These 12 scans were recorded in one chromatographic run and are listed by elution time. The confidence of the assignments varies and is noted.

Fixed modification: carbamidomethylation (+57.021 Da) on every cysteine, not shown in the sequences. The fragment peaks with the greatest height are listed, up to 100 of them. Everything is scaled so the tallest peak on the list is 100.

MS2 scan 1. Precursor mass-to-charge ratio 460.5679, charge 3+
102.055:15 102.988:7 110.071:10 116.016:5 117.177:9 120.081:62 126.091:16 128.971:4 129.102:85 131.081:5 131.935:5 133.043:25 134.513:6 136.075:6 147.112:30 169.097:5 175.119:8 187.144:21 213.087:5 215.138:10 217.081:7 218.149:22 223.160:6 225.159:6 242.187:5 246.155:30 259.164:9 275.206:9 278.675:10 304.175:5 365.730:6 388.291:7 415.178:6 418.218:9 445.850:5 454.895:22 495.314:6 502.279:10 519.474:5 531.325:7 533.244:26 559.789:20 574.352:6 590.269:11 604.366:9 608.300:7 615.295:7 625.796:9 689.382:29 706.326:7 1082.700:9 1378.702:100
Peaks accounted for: 102.055 immonium E, 120.081 immonium F, 126.091 immonium K(ac)-NH3, 129.102 y1-H2O, 147.112 y1, 223.160 y3^2, 275.206 y2, 278.675 y4-H2O^2, 304.175 b2, 415.178 internal-DEK(ac), 418.218 b3, 454.895 parent-NH3^3, 533.244 b4, 574.352 y4, 590.269 b5, 689.382 y5
Candidates:
1) RFNDGTDEK(ac)KK 95%
Elemental formula: C58H94N18O21
Share of listed intensity explained: 45%
Precursor neutral mass: 1378.682 Da

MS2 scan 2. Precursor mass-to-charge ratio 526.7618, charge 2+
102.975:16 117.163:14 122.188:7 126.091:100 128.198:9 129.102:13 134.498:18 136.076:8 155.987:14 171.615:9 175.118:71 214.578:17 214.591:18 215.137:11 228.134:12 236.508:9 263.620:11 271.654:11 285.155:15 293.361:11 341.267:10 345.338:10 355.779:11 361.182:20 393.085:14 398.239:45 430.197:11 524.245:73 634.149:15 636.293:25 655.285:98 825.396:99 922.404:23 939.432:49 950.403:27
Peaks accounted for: 126.091 immonium K(ac)-NH3, 136.076 immonium Y, 175.118 y1, 228.134 b2, 285.155 internal-NK(ac), 361.182 y3, 398.239 b3, 524.245 y4, 655.285 y5, 825.396 y6, 922.404 y7-NH3, 939.432 y7
Candidates:
1) INK(ac)MYADR 99%
Elemental formula: C45H73N13O14S
Share of listed intensity explained: 66%
Precursor neutral mass: 1051.509 Da

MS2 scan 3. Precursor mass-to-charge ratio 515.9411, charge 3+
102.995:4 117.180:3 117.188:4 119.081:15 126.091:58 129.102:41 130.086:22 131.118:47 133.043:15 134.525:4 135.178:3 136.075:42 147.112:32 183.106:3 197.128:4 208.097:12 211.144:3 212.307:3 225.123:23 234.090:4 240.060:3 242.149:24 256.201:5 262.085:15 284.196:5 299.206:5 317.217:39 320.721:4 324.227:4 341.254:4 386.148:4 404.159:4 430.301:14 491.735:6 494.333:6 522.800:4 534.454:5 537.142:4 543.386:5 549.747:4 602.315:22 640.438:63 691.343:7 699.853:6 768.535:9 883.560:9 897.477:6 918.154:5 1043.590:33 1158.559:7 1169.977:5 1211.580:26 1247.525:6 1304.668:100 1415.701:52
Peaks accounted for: 126.091 immonium K(ac)-NH3, 129.102 y1-H2O, 130.086 y1-NH3, 133.043 immonium C(cam), 147.112 y1, 211.144 internal-PL, 225.123 b2-NH3, 234.090 internal-TC-CO, 242.149 b2, 256.201 internal-LK(ac)-CO, 262.085 internal-TC, 284.196 internal-LK(ac), 299.206 y2-H2O, 317.217 y2, 320.721 y5^2, 324.227 internal-PLL, 404.159 internal-CDK, 430.301 y3, 494.333 internal-PLLK(ac), 537.142 internal-TCCD, 543.386 y4, 602.315 y9^2, 640.438 y5, 768.535 y6, 883.560 y7, 1043.590 y8, 1211.580 b10-H2O, 1304.668 y10, 1415.701 y11-NH3
Candidates:
1) LQTCCDKPLLK(ac)K 99%
Elemental formula: C66H116N18O20S2
Share of listed intensity explained: 75%
Precursor neutral mass: 1544.801 Da

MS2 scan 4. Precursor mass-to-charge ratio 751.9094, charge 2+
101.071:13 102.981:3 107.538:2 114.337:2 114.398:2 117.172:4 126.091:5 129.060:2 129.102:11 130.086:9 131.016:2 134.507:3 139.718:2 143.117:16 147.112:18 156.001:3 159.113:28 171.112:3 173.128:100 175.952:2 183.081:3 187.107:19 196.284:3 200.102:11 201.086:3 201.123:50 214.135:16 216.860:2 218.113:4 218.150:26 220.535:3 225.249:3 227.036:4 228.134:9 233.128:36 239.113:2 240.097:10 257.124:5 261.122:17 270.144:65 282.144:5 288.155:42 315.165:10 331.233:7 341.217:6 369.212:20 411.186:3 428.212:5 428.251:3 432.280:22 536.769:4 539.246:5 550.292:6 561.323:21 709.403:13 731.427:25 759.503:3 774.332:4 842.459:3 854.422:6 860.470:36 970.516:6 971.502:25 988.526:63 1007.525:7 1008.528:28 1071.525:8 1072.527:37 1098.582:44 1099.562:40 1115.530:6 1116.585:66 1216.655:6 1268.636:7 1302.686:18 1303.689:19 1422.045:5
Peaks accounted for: 101.071 immonium Q, 126.091 immonium K(ac)-NH3, 129.102 y1-H2O, 130.086 y1-NH3, 143.117 immonium K(ac), 147.112 y1, 159.113 internal-SV-CO, 173.128 a2, 187.107 internal-SV, 201.123 b2, 218.150 y2, 228.134 internal-VQ, 257.124 internal-QQ, 270.144 b3-H2O, 288.155 b3, 315.165 internal-SVQ, 331.233 y3, 369.212 b4-H2O, 428.212 internal-QEK(ac), 428.251 internal-ISVQ, 432.280 y4, 561.323 y5, 731.427 y6, 842.459 y7-H2O, 860.470 y7, 970.516 y8-H2O, 971.502 y8-NH3, 988.526 y8, 1071.525 b9, 1098.582 y9-H2O, 1099.562 y9-NH3, 1116.585 y9, 1268.636 b11-NH3, 1302.686 y11, 1303.689 y11 M+1
Candidates:
1) SISVQQEK(ac)ETIAK 90%
Elemental formula: C64H111N17O24
Share of listed intensity explained: 75%
Precursor neutral mass: 1501.804 Da

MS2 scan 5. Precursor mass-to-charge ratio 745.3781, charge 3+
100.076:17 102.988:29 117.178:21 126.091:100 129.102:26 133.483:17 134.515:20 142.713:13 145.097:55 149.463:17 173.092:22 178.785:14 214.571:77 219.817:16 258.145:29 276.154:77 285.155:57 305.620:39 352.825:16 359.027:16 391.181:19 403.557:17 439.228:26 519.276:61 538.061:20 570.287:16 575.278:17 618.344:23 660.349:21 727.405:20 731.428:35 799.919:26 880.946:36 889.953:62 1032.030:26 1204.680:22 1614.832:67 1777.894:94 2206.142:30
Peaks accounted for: 126.091 immonium K(ac)-NH3, 129.102 y1-H2O, 145.097 a2, 173.092 b2, 258.145 y2-H2O, 276.154 y2, 285.155 internal-NK(ac), 391.181 y3, 439.228 b4-H2O, 519.276 y4, 618.344 y5, 731.428 y6, 1204.680 y11, 1614.832 y15, 1777.894 y16
Candidates:
1) ATNK(ac)YGTDHTSATLIVKDEK 90%
Elemental formula: C96H156N26O35
Share of listed intensity explained: 54%
Precursor neutral mass: 2233.112 Da

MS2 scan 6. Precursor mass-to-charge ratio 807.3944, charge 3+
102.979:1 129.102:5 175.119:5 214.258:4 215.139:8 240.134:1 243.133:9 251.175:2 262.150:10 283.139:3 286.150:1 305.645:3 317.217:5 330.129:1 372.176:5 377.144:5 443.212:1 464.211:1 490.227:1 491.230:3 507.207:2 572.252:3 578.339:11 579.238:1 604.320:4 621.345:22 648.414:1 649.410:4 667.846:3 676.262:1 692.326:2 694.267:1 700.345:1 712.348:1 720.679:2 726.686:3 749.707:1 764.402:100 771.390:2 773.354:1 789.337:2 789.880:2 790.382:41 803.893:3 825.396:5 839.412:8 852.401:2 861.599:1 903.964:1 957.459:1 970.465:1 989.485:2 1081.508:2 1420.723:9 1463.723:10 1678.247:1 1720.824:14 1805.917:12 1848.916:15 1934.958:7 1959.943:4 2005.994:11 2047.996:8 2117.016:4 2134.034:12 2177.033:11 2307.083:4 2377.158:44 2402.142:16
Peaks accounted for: 175.119 y1, 215.139 a2, 243.133 b2, 372.176 b3, 443.212 b4, 572.252 b5, 667.846 y11^2, 700.345 b6, 726.686 y19^3, 771.390 b7, 789.880 y13^2, 825.396 y14^2, 852.401 y15-NH3^2, 957.459 b9, 989.485 y17^2, 1463.723 y12, 1720.824 y15, 1848.916 y16, 1959.943 y17-H2O, 2307.083 y20
Candidates:
1) LEEAEKAADESERGM(ox)KVIENR 99%
Elemental formula: C98H166N30O39S
Share of listed intensity explained: 20%
Precursor neutral mass: 2419.161 Da

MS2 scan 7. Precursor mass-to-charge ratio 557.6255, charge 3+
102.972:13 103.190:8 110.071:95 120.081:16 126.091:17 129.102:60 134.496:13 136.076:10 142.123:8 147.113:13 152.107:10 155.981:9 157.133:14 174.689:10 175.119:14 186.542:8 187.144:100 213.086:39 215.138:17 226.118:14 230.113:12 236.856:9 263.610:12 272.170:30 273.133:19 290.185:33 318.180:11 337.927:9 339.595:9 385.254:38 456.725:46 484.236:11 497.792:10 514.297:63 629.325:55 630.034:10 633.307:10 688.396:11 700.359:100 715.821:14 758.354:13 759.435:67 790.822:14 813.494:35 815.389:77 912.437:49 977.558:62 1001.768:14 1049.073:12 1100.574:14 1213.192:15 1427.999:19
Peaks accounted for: 120.081 immonium F, 126.091 immonium K(ac)-NH3, 175.119 y1, 213.086 internal-PD, 272.170 y2, 290.185 internal-FK(ac)-CO, 318.180 internal-FK(ac), 385.254 y3, 456.725 y8^2, 514.297 y4, 629.325 y5, 688.396 b5, 700.359 y6, 759.435 b6, 815.389 y7, 912.437 y8
Candidates:
1) KFK(ac)LEAPDADELPR 70%
2) K(ac)FKLEAPDADELPR 15%
Precursor neutral mass: 1669.855 Da

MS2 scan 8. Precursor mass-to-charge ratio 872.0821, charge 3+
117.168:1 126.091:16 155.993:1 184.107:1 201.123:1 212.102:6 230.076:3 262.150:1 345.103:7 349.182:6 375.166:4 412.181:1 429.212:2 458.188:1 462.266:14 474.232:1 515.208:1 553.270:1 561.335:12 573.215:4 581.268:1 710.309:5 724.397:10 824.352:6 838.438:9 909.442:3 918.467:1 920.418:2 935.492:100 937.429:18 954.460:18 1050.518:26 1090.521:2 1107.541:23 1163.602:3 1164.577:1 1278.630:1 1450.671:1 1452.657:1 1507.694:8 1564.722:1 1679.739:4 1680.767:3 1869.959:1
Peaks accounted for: 126.091 immonium K(ac)-NH3, 184.107 internal-PN-CO, 201.123 internal-LS, 212.102 internal-PN, 230.076 internal-GGD, 262.150 y2, 345.103 internal-GGDD, 349.182 y3, 375.166 internal-PNY, 462.266 y4, 474.232 internal-PNYV, 553.270 a5, 561.335 y5, 581.268 b5, 710.309 b6, 724.397 y6, 824.352 b7, 838.438 y7, 909.442 a8, 918.467 y8-NH3, 935.492 y8, 937.429 b8, 1050.518 y9, 1090.521 b9-NH3, 1107.541 b9, 1163.602 y10, 1278.630 y11, 1450.671 y13, 1507.694 y14, 1564.722 b14, 1679.739 b15
Candidates:
1) TDLNHENLK(ac)GGDDLDPNYVLSSR 99%
Elemental formula: C110H172N32O42
Share of listed intensity explained: 88%
Precursor neutral mass: 2613.224 Da

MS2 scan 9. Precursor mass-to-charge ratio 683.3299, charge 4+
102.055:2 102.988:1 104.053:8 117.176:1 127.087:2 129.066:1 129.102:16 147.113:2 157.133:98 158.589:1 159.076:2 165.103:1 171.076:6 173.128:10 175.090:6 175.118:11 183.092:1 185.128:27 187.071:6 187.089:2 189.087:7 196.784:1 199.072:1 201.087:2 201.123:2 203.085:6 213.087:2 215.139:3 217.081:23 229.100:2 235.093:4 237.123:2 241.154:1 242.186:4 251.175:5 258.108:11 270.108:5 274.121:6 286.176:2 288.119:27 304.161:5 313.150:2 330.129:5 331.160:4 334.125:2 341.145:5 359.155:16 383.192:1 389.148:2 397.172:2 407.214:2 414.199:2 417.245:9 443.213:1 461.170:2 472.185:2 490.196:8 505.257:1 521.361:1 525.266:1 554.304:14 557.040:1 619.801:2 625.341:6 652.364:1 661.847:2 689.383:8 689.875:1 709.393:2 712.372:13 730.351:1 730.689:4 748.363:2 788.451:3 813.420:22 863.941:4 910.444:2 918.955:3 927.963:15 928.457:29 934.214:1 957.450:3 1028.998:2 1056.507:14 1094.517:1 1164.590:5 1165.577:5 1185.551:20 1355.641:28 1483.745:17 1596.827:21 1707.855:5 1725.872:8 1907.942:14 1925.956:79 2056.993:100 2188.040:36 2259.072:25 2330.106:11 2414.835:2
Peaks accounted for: 102.055 immonium E, 104.053 immonium M, 157.133 a2, 159.076 internal-SA, 171.076 internal-TS-H2O, 175.090 internal-AM-CO, 175.118 y1, 185.128 b2, 187.071 internal-DA, 189.087 internal-TS, 199.072 internal-TD-H2O, 201.087 internal-AE, 203.085 internal-AM, 215.139 internal-IT, 217.081 internal-TD, 242.186 internal-LK, 258.108 internal-EQ, 270.108 internal-TDA-H2O, 274.121 internal-AAM, 286.176 b3, 288.119 internal-TDA, 304.161 y2, 330.129 internal-AEE, 334.125 internal-AMM, 359.155 internal-TDAA, 383.192 b4-H2O, 389.148 internal-DAAM, 407.214 y7^2, 417.245 y3, 443.213 internal-AEEL, 461.170 internal-MAEE, 525.266 b6-H2O, 554.304 y4, 625.341 y5, 712.372 y6, 813.420 y7, 910.444 y8-H2O, 918.955 y15-H2O^2, 927.963 y15^2, 1028.998 y17^2, 1056.507 y9, 1094.517 y18^2, 1185.551 y10, 1483.745 y12, 1596.827 y13, 1707.855 y14-H2O, 1725.872 y14, 1907.942 y16-H2O, 1925.956 y16, 2056.993 y17, 2188.040 y18, 2259.072 y19, 2330.106 y20
Candidates:
1) AITDAAMMAEELKK(ac)EQDTSAHLER 85%
2) AITDAAMMAEELK(ac)KEQDTSAHLER 15%
Elemental formula: C113H188N32O42S2
Share of listed intensity explained: 79%
Precursor neutral mass: 2729.290 Da

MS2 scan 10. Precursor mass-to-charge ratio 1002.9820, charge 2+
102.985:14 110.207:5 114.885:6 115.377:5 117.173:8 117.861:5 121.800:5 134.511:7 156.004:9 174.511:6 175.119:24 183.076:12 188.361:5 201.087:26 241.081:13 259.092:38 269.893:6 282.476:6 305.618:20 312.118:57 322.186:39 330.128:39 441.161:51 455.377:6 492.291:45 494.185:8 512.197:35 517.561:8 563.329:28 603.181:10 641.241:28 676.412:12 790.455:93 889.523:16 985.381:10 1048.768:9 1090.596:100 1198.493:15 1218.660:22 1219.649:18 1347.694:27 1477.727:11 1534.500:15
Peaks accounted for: 175.119 y1, 183.076 b2-NH3, 201.087 internal-AE, 241.081 internal-EE-H2O, 259.092 internal-EE, 312.118 b3-NH3, 322.186 y2, 330.128 internal-AEE, 441.161 b4-NH3, 492.291 y3, 512.197 b5-NH3, 563.329 y4, 641.241 b6-NH3, 676.412 y5, 790.455 y6, 889.523 y7, 1090.596 y9, 1198.493 b11-NH3, 1218.660 y10, 1347.694 y11
Candidates:
1) QAEEAEEQSNVNLAK(ac)FR 99%
Elemental formula: C84H133N25O32
Share of listed intensity explained: 78%
Precursor neutral mass: 2003.949 Da

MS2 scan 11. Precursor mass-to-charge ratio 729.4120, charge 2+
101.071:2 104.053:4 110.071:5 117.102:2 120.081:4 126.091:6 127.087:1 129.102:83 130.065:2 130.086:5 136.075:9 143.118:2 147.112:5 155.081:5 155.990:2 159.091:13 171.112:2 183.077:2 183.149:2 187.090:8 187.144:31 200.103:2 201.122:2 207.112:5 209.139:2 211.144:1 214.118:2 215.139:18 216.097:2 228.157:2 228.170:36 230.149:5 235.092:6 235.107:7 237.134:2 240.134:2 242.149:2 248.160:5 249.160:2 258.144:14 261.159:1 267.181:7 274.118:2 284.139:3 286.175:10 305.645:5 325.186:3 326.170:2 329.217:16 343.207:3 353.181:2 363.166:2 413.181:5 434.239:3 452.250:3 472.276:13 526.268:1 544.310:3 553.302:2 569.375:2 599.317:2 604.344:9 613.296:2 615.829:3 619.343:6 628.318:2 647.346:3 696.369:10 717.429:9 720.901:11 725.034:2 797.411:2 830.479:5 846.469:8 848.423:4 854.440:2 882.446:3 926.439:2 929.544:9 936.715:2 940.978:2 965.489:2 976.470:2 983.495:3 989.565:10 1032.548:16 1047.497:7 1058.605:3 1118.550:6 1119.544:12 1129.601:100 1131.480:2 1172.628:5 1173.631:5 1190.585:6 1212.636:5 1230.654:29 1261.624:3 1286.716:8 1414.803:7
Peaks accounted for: 126.091 immonium K(ac)-NH3, 129.102 y1-H2O, 130.086 y1-NH3, 143.118 immonium K(ac), 147.112 y1, 159.091 immonium W, 211.144 b2-NH3, 228.170 b2, 230.149 y2-H2O, 248.160 y2, 329.217 b3, 413.181 internal-PWE, 434.239 y3, 526.268 internal-PWEL, 599.317 internal-WELK(ac), 604.344 y4, 615.829 y9^2, 647.346 b10-H2O^2, 696.369 internal-PWELK(ac), 717.429 y5, 720.901 parent-NH3^2, 846.469 y6, 882.446 internal-PWELK(ac)W, 1032.548 y7, 1129.601 y8, 1212.636 y9-H2O, 1230.654 y9
Candidates:
1) VKTPWELK(ac)WTK 99%
Elemental formula: C71H108N16O17
Share of listed intensity explained: 54%
Precursor neutral mass: 1456.809 Da

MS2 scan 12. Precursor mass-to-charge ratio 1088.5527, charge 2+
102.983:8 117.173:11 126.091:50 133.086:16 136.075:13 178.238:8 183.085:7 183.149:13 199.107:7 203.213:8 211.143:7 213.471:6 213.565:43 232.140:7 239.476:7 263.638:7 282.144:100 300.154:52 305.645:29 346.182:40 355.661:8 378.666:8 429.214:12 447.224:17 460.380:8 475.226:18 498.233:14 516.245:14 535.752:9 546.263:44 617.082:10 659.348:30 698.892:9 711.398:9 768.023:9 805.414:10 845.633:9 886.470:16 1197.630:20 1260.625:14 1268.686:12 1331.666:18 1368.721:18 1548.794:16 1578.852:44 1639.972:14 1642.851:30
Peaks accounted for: 126.091 immonium K(ac)-NH3, 183.149 internal-PL-CO, 211.143 internal-PL, 232.140 y2, 282.144 b2-H2O, 300.154 b2, 346.182 y3, 429.214 b3-H2O, 447.224 b3, 475.226 y4, 516.245 b4-H2O, 546.263 y5, 659.348 y6, 886.470 y8, 1260.625 y11, 1331.666 y12, 1368.721 y13-CH4SO, 1578.852 y15-CH4SO, 1642.851 y15
Candidates:
1) EK(ac)FSPLTANLM(ox)NLLAENGR 95%
Elemental formula: C94H154N26O31S
Share of listed intensity explained: 62%
Precursor neutral mass: 2175.091 Da

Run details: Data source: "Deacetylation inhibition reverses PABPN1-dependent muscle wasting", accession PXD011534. Sample organism: Mus musculus. The study asks how reduced PABPN1 levels cause muscle wasting by comparing proteome and acetylome of mouse muscles expressing shRNA against PABPN1 with control muscles. Acetylated peptides were enriched with anti-acetyl-lysine beads and analysed alongside total proteomes. Conditions of this sample: genotype: PABPN1 knockdown (shRNA); extract: acetyl-lysine peptide enrichment. Protein cleavage by trypsin. The experiment used Q Exactive as its mass spectrometer.